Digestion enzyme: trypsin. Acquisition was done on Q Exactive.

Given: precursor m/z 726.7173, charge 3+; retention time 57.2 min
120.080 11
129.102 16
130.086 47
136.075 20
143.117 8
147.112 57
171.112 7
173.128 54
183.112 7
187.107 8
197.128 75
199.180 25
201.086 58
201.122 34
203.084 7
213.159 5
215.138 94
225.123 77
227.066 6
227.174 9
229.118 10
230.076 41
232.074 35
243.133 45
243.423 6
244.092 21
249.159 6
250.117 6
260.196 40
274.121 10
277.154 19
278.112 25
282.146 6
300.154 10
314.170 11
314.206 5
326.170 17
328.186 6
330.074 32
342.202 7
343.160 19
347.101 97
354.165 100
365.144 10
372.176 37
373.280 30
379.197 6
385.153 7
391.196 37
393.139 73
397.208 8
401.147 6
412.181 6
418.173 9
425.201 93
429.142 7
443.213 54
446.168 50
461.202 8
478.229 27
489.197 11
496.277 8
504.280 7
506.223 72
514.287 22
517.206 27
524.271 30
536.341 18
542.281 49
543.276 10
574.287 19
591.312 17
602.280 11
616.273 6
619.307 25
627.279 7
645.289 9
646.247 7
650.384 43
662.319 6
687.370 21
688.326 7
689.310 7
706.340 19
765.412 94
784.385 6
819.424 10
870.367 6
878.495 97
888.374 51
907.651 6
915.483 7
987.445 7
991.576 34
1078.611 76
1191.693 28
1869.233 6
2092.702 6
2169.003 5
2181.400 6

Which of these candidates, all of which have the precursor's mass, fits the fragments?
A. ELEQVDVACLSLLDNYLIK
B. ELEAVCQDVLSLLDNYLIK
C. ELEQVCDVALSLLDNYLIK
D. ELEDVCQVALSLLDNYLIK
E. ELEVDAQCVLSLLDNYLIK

B, i.e. ELEAVCQDVLSLLDNYLIK.

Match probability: 99%
Ions assigned:
354.17,b3-H2O
878.50,y7
347.10,int. CQD
215.14,a2
765.41,y6
425.20,b4-H2O
225.12,b2-H2O
1078.61,y9
393.14,int. DNY
506.22,int. LDNY
201.09,int. EA
147.11,y1
443.21,b4
173.13,int. LS-CO
888.37,b8
446.17,int. VCQD
542.28,b5
130.09,y1-NH3
243.13,b2
650.38,y5
230.08,int. DN
260.20,y2
372.18,b3
391.20,int. NYL
232.07,int. CQ
201.12,int. LS
991.58,y8
524.27,b5-H2O
373.28,y3
1191.69,y10
278.11,int. NY
199.18,int. LL-CO
514.29,a5
244.09,int. QD
136.08,Imm-Y
277.15,int. YL
343.16,int. QDV
536.34,y4
129.10,y1-H2O
314.17,int. LEA
274.12,int. AVC
300.15,int. EAV
229.12,int. LD
227.17,int. LL
645.29,b6
143.12,int. AV-CO
203.08,int. VC
171.11,int. AV
504.28,int. NYLI
987.45,b9
342.20,int. LLD
183.11,int. LS-H2O
627.28,b6-H2O
250.12,int. NY-CO
328.19,int. DVL
870.37,b8-H2O
282.15,int. EAV-H2O
249.16,int. YL-CO
314.21,int. LSL
213.16,int. VL